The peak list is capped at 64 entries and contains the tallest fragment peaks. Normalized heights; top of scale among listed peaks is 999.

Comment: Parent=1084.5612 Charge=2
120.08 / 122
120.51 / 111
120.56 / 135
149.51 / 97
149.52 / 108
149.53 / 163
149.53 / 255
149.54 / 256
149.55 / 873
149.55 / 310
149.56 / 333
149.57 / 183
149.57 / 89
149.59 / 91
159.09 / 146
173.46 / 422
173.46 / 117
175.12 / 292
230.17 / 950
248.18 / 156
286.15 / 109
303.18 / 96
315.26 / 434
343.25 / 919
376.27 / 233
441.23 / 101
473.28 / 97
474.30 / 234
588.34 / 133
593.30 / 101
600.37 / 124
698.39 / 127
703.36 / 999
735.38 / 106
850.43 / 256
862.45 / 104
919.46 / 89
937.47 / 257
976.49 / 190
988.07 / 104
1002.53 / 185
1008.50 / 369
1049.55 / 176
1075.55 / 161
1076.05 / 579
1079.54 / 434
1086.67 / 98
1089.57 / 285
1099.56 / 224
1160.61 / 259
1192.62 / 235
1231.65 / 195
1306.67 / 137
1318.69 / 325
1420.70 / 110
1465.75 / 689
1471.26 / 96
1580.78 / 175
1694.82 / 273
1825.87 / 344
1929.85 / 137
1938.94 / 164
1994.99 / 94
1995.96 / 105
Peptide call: [TMT6plex]-LMNDFSAALNNFQAVQR (99%)
Calculated mass: 2167.1047 Da; Mass error: +1.4 ppm; Backbone bonds with an ion: 14 of 16; From protein: Syntaxin-12 (STX12, Q86Y82); Protein positions: 106-122; Taxon: Homo sapiens
Explained peaks: [(120.08, "immonium F"), (175.12, "y1"), (230.17, "whole tag"), (286.15, "y2-NH3"), (303.18, "y2"), (315.26, "a1"), (343.25, "b1"), (473.28, "y4"), (474.30, "b2"), (588.34, "b3"), (703.36, "b4"), (850.43, "b5"), (862.45, "y7"), (919.46, "b6-H2O"), (937.47, "b6"), (976.49, "y8"), (1008.50, "b7"), (1075.55, "prec-H2O++"), (1076.05, "prec-NH3++"), (1079.54, "b8"), (1089.57, "y9"), (1160.61, "y10"), (1192.62, "b9"), (1231.65, "y11"), (1306.67, "b10"), (1318.69, "y12"), (1420.70, "b11"), (1465.75, "y13"), (1580.78, "y14"), (1694.82, "y15"), (1825.87, "y16")]

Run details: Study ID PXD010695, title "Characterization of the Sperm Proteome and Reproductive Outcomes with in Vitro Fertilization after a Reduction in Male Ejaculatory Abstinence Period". Sample origin: Homo sapiens. Sample conditions: material: sperm from semen; clinical group: normal. Peptides were generated by digestion with trypsin. Fragmentation: HCD; instrument: Orbitrap Fusion.